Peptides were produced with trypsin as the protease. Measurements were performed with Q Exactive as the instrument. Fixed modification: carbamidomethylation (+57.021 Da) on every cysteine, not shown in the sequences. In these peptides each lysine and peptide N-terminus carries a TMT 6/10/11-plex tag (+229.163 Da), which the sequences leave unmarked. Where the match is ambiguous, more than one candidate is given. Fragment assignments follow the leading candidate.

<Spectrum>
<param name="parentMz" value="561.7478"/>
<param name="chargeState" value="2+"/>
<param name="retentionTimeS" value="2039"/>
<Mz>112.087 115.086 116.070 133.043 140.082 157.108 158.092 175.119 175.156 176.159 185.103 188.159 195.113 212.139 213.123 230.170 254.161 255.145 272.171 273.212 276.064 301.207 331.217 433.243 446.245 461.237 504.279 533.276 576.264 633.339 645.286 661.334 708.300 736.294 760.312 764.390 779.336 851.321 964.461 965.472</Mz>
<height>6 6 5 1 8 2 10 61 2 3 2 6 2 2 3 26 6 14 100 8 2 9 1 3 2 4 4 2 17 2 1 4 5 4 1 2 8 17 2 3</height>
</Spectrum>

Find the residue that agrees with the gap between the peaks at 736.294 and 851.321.
Gap of 115.027 observed, consistent with residue mass 115.027 for aspartate (D).

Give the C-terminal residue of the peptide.
R (arginine).

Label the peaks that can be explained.
112.087 → imm. R-NH3
133.043 → imm. C(cam)
157.108 → y1-H2O
158.092 → y1-NH3
175.119 → y1
230.170 → intact tag
254.161 → y2-H2O
255.145 → y2-NH3
272.171 → y2
273.212 → a1
276.064 → int(CD)
301.207 → b1
433.243 → a2
461.237 → b2
576.264 → b3
708.300 → a4
736.294 → b4
851.321 → b5

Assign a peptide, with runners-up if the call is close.
ACDCDPR
Conf.: 99%

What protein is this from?
Laminin subunit beta-1 (LAMB1, P07942), residues 1131 to 1137.

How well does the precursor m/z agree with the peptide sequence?
theoretical_mz=561.7471; error=+1.2 ppm.